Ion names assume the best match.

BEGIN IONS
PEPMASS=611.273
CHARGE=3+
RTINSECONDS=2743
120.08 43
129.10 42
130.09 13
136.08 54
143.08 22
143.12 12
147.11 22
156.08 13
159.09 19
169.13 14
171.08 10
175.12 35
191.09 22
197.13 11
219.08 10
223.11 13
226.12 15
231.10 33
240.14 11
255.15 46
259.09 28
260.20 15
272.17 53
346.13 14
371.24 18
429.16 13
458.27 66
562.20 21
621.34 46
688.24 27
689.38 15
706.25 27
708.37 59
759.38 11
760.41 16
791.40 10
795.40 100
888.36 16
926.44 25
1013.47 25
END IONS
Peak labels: no assignments
ID: not identified

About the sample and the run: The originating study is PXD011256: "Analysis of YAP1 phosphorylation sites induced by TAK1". Biological source: Homo sapiens. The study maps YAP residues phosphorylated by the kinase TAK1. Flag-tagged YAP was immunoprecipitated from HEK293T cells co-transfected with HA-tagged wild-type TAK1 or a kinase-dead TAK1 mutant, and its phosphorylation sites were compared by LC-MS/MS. Sample conditions: strain: HEK293T; material: cells; genotype: Flag-YAP with HA-TAK1 kinase-dead overexpression; extract: anti-Flag immunoprecipitate (YAP). The digest was prepared with trypsin. Fragmentation: HCD; instrument: LTQ Orbitrap Elite.